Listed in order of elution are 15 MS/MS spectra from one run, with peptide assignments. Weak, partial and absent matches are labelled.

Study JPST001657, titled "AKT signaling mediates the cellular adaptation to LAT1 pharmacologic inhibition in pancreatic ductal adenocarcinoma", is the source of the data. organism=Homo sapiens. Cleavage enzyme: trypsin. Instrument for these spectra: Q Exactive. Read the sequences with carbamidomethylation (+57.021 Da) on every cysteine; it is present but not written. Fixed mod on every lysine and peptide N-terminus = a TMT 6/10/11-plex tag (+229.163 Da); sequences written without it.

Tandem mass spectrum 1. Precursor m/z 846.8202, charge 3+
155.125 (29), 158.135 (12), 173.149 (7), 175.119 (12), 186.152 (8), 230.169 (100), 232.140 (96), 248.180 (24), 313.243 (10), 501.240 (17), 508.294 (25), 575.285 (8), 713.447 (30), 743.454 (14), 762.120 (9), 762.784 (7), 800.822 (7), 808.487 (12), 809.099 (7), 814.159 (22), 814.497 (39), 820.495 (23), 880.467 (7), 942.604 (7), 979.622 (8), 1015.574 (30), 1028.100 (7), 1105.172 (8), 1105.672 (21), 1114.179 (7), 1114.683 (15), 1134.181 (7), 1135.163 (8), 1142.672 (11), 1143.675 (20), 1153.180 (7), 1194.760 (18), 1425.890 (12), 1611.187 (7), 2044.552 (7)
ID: SEEKT(+79.97)PIKKPGDGR
Assignment confidence: good
Annotation: y1 (175.119), whole tag (230.169), y2 (232.140), y5 (501.240), b5-H3PO4²⁺ (508.294), b3 (575.285), y9²⁺ (713.447), prec-H3PO4³⁺ (814.159), prec-H3PO4³⁺+i (814.497), b5-H3PO4 (1015.574), b12-H3PO4²⁺ (1105.172), y9 (1425.890)

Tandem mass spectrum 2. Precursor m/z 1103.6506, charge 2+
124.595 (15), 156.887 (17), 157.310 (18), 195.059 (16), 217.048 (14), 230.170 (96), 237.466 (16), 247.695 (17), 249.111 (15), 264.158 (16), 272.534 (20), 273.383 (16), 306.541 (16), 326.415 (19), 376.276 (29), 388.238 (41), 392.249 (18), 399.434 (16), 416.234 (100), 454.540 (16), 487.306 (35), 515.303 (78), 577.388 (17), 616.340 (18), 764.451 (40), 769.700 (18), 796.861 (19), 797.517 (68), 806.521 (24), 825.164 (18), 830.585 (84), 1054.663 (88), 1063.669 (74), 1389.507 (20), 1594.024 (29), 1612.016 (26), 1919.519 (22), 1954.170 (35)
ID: GEVPPKET(+79.97)PKK
Assignment confidence: good
Annotation: whole tag (230.170), y1 (376.276), a2 (388.238), b2 (416.234), a3 (487.306), b3 (515.303), y8-H3PO4²⁺ (797.517), y3 (830.585), prec-H3PO4²⁺ (1054.663), y8-H3PO4 (1594.024)

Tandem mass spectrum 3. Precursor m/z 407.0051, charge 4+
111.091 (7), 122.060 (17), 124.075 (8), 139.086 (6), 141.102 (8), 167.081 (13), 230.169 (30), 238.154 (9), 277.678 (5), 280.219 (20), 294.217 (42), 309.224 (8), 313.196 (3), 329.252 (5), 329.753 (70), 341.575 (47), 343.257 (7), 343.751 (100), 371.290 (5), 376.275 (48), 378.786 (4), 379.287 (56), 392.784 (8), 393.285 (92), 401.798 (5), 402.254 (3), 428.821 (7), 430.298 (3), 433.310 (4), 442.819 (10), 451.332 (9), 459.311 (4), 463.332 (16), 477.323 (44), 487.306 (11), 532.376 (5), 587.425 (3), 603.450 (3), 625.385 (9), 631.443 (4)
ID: KVVVS(+79.97)PTK
Assignment confidence: firm
Annotation: whole tag (230.169), b1²⁺ (294.217), b2²⁺ (343.751), y1 (376.275), b3²⁺ (393.285), b4²⁺ (442.819), y2-H2O (459.311), y2 (477.323), b1 (587.425)

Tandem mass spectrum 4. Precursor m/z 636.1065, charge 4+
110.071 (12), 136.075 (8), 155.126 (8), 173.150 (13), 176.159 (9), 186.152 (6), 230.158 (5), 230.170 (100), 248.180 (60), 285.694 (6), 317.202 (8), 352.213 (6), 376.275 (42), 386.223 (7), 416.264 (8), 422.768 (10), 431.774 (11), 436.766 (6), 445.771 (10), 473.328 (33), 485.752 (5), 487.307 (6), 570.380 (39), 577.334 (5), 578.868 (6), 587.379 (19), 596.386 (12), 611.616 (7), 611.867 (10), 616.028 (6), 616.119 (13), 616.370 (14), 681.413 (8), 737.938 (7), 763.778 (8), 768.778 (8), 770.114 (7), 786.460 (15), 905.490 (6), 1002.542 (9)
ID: SS(+79.97)KEPPSAYKEPPK
Assignment confidence: good
Alternatives: S(+79.97)SKEPPSAYKEPPK - speculative
These differ only in where the modification sits.
Annotation under the best match: Imm-Y (136.075), whole tag (230.170), y3²⁺ (285.694), b1 (317.202), y1 (376.275), b2-H3PO4 (386.223), b4-H3PO4²⁺ (436.766), y2 (473.328), b4²⁺ (485.752), y3 (570.380), b7-H3PO4²⁺ (577.334), prec-H3PO4⁴⁺ (611.616), prec-H3PO4⁴⁺+i (611.867), y4-H2O (681.413), y9²⁺ (737.938), y10²⁺ (786.460), int PSAYKE (905.490)

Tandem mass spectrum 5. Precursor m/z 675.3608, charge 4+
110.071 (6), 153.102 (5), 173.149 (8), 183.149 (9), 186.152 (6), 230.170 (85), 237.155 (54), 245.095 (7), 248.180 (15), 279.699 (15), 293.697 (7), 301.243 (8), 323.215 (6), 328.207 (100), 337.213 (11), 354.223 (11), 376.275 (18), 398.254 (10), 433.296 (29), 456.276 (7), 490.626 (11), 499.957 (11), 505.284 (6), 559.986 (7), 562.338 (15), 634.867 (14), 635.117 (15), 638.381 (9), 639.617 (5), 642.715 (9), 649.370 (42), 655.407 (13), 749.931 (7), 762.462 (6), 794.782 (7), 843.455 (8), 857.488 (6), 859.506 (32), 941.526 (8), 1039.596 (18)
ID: SRLS(+79.97)PAGEMKPM(+15.99)PLSEGK
Assignment confidence: tentative
Alternatives: SRLS(+79.97)PAGEM(+15.99)KPMPLSEGK - tentative
These differ only in where the modification sits.
Annotation under the best match: whole tag (230.170), b2²⁺ (237.155), int PM(+15.99) (245.095), b3²⁺ (293.697), b4-H3PO4²⁺ (328.207), y1 (376.275), y2 (433.296), b2-NH3 (456.276), b8-H3PO4²⁺ (505.284), y3 (562.338), y4 (649.370), b4-H3PO4 (655.407), y5 (762.462), int PAGEMK (843.455), y6 (859.506), y8-CH4SO (1039.596)

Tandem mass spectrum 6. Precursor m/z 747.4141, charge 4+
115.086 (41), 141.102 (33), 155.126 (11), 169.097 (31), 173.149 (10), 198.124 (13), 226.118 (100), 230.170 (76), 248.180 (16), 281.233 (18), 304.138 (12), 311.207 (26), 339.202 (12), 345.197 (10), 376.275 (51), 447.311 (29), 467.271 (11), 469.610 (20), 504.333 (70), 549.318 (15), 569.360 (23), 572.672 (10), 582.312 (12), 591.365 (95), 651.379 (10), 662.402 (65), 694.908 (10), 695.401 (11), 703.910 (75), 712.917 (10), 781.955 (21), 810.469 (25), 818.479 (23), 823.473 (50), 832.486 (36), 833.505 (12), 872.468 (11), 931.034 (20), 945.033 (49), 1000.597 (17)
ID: DKRPLS(+79.97)GPDVGTPQPAGLASGAK
Assignment confidence: firm
Annotation: int PA-CO (141.102), int PA (169.097), int PQ-CO (198.124), int PQ (226.118), whole tag (230.170), int PAGL (339.202), b1 (345.197), y1 (376.275), y2 (447.311), y3 (504.333), b6-H3PO4²⁺ (569.360), y4 (591.365), y5 (662.402), b9-H3PO4²⁺ (703.910), b11-H3PO4²⁺ (781.955), b12-H3PO4²⁺ (832.486), b12-H2O²⁺ (872.468), b14-H3PO4²⁺ (945.033), y9 (1000.597)

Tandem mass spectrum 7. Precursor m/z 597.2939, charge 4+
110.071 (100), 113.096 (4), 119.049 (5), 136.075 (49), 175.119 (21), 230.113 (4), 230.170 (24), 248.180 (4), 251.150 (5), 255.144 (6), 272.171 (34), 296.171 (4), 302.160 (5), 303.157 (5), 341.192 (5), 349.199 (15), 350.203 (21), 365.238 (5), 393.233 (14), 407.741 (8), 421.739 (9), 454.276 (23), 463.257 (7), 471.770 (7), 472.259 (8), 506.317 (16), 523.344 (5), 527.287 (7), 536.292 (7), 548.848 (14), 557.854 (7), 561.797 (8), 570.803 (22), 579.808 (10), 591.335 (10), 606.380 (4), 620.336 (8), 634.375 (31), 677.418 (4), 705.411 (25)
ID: YLQAHTQSVYNYHLS(+79.97)PR
Assignment confidence: firm
Annotation: Imm-H (110.071), Imm-Y (136.075), y1 (175.119), int TQ (230.113), whole tag (230.170), int HL (251.150), y2-NH3 (255.144), y2 (272.171), y5-H3PO4²⁺ (296.171), y3-H3PO4 (341.192), a1 (365.238), b1 (393.233), b5²⁺ (421.739), y4-H3PO4 (454.276), b6-H2O²⁺ (463.257), b6²⁺ (472.259), b2 (506.317), b7-H2O²⁺ (527.287), b7²⁺ (536.292), b8-H2O²⁺ (570.803), b8²⁺ (579.808), y5-H3PO4 (591.335), a3 (606.380), b9-H2O²⁺ (620.336), b3 (634.375), a4 (677.418), b4 (705.411)

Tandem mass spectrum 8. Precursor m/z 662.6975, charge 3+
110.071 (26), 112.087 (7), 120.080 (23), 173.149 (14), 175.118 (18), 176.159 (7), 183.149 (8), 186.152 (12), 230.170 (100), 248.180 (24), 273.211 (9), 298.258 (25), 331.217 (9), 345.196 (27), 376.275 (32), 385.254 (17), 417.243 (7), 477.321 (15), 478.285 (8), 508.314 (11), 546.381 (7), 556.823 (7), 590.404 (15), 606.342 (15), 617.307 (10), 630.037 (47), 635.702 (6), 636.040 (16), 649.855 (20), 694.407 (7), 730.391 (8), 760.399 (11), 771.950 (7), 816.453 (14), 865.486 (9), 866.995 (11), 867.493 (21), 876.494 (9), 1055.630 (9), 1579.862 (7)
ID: TFQARPLS(+79.97)ADLTK
Assignment confidence: firm
Annotation: Imm-R-NH3 (112.087), Imm-F (120.080), whole tag (230.170), b1 (331.217), y1 (376.275), b5²⁺ (417.243), y2 (477.321), b2 (478.285), b8-H3PO4²⁺ (556.823), y3 (590.404), b3 (606.342), prec-H3PO4³⁺ (630.037), b10-H3PO4²⁺ (649.855), b5-NH3 (816.453), y8-H3PO4 (1055.630)

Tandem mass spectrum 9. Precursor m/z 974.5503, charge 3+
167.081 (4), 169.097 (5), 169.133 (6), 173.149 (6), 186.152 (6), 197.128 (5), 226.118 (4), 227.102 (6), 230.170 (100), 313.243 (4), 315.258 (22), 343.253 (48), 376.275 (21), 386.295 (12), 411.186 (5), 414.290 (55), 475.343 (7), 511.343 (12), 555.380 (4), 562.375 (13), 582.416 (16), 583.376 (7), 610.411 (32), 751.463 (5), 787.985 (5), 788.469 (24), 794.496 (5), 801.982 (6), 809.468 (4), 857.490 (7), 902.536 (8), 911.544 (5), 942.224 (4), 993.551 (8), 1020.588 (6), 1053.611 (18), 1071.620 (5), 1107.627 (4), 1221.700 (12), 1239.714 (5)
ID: LAPVPSPEPQKPAPVS(+79.97)PESVK
Assignment confidence: firm
Annotation: int AP (169.097), int PV-CO (169.133), int PV (197.128), int PQ (226.118), int PE (227.102), whole tag (230.170), a1 (315.258), b1 (343.253), y1 (376.275), a2 (386.295), int PSPE (411.186), b2 (414.290), y2 (475.343), b3 (511.343), y3 (562.375), a4 (582.416), int PQK (583.376), b4 (610.411), int PQKPA (751.463), y5 (788.469), b6 (794.496), b11²⁺ (801.982), int PEPQK (809.468), y6-H3PO4 (857.490), y13-H3PO4²⁺ (902.536), b8 (1020.588), y8-H3PO4 (1053.611), y17-H3PO4²⁺ (1107.627), y10-H3PO4 (1221.700)

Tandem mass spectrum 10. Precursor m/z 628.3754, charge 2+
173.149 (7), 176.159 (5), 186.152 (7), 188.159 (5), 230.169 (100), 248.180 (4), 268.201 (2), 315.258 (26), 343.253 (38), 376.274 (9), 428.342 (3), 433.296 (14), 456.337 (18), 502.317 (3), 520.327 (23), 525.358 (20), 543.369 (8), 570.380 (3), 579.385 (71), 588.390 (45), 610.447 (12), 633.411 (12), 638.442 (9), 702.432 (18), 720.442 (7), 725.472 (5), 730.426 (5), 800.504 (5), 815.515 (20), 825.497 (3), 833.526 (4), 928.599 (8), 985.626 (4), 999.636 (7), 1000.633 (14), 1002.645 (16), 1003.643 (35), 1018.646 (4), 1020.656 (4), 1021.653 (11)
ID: LLS(+79.97)ISGK
Assignment confidence: fair
Alternatives: LLS(+79.97)LSGK - speculative
I/L variants: identical fragment masses.
Annotation under the best match: whole tag (230.169), a1 (315.258), b1 (343.253), y1 (376.274), a2 (428.342), y2 (433.296), b2 (456.337), y3-H2O (502.317), y3 (520.327), b3-H3PO4 (525.358), prec-H3PO4²⁺ (579.385), y4 (633.411), b4-H3PO4 (638.442), y5-H3PO4 (702.432), b5-H3PO4 (725.472), y6-H3PO4 (815.515)

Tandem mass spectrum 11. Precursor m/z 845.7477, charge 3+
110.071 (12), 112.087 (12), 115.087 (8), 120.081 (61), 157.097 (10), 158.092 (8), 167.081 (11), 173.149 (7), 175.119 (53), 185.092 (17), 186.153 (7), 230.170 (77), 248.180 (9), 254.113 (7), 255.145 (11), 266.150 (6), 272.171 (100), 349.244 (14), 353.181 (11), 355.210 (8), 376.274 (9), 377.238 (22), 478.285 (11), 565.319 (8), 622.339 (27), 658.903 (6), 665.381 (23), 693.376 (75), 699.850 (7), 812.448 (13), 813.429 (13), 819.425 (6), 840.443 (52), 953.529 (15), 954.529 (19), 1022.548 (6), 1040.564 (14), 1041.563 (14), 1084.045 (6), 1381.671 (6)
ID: FTSGAFLSPSVSVQECRT(+79.97)PR
Assignment confidence: good
Annotation: Imm-R-NH3 (112.087), Imm-F (120.081), int SP-CO (157.097), y1-NH3 (158.092), int SP-H2O (167.081), y1 (175.119), int SP (185.092), whole tag (230.170), y2-NH3 (255.145), y2 (272.171), a1 (349.244), y3-H3PO4 (355.210), b1 (377.238), b2 (478.285), b3 (565.319), b4 (622.339), a5 (665.381), b5 (693.376), a6 (812.448), b6 (840.443), b7 (953.529), b8-H2O (1022.548), b8 (1040.564), b8+i (1041.563)

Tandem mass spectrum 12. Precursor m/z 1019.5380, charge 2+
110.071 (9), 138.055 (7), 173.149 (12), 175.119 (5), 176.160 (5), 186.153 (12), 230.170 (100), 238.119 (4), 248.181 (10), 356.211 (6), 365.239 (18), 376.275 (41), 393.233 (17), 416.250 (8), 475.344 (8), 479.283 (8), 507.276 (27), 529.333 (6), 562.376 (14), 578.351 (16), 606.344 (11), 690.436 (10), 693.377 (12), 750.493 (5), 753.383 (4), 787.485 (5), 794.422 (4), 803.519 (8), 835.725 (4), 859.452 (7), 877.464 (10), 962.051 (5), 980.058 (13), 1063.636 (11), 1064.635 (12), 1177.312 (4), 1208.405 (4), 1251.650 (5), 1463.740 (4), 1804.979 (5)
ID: YNVSTT(+79.97)PYLQSVK
Assignment confidence: good
Annotation: whole tag (230.170), a1 (365.239), y1 (376.275), b1 (393.233), y2 (475.344), a2 (479.283), b2 (507.276), y3 (562.376), a3 (578.351), b3 (606.344), y4 (690.436), b4 (693.377), b5 (794.422), y5 (803.519), b6-H3PO4 (877.464), y7 (1063.636), y7+i (1064.635)

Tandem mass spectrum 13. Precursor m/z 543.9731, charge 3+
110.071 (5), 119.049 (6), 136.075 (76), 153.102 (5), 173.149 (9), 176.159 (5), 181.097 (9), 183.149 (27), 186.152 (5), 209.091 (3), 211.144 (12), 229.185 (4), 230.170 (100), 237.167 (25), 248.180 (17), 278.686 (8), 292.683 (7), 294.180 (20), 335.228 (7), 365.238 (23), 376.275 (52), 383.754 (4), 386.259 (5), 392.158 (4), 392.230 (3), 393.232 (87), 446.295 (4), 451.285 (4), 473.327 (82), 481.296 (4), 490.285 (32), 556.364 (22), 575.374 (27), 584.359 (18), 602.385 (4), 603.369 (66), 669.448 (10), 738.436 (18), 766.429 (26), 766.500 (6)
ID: YPIYPLT(+79.97)PK
Assignment confidence: firm
Annotation: Imm-Y (136.075), int PI-CO (183.149), int PI (211.144), whole tag (230.170), y2²⁺ (237.167), y3-H3PO4²⁺ (278.686), y4-H3PO4²⁺ (335.228), a1 (365.238), y1 (376.275), y5-H3PO4²⁺ (383.754), int PLT(+79.97) (392.158), b1 (393.232), y2 (473.327), b2 (490.285), y3-H3PO4 (556.364), a3 (575.374), b3 (603.369), y4-H3PO4 (669.448), a4 (738.436), b4 (766.429), y5-H3PO4 (766.500)

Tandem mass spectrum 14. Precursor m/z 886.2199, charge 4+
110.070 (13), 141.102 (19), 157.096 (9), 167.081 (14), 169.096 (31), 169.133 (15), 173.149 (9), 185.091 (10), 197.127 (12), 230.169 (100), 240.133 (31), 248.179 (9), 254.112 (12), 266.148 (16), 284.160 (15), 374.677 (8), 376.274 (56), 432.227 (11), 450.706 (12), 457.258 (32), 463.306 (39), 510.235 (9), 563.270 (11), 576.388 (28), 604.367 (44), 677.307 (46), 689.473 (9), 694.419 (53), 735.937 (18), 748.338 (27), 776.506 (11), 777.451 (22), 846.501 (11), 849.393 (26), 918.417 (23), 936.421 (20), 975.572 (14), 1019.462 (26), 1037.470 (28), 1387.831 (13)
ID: DSMNATSTPAALSPSVLTT(+79.97)PSKIEPMK
Assignment confidence: fair
Alternatives: DSMNATSTPAALS(+79.97)PSVLTTPSKIEPMK - speculative
These differ only in where the modification sits.
Annotation under the best match: int PA-CO (141.102), int SP-CO (157.096), int SP-H2O (167.081), int PA (169.096), int SP (185.091), whole tag (230.169), int PAA (240.133), int PSV-H2O (266.148), int PSV (284.160), y1 (376.274), b2 (432.227), b3 (563.270), y3 (604.367), b4 (677.307), y8²⁺ (694.419), y9-H3PO4²⁺ (735.937), b5 (748.338), y5 (846.501), b6 (849.393), b7-H2O (918.417), b7 (936.421), b8-H2O (1019.462), b8 (1037.470), y8 (1387.831)

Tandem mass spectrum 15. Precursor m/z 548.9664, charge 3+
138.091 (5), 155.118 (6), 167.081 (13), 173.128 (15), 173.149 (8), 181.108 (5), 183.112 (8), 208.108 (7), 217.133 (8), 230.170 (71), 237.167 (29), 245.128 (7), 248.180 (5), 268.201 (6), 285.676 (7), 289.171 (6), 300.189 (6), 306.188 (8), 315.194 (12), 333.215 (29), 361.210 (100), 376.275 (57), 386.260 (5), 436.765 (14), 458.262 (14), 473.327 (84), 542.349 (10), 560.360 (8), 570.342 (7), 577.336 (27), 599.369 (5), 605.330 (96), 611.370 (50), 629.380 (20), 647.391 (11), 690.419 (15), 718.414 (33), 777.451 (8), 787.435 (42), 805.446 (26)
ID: MPFLSIS(+79.97)SPK
Assignment confidence: tentative
Alternatives: MPFLSISS(+79.97)PK - speculative
These differ only in where the modification sits.
Annotation under the best match: int PF-CO (217.133), whole tag (230.170), y2²⁺ (237.167), int PF (245.128), y4-H3PO4²⁺ (315.194), a1 (333.215), b1 (361.210), y1 (376.275), b2 (458.262), y2 (473.327), y3-H2O (542.349), y3 (560.360), a3 (577.336), b3 (605.330), y4-H3PO4 (629.380), a4 (690.419), b4 (718.414), a5 (777.451), b5-H2O (787.435), b5 (805.446)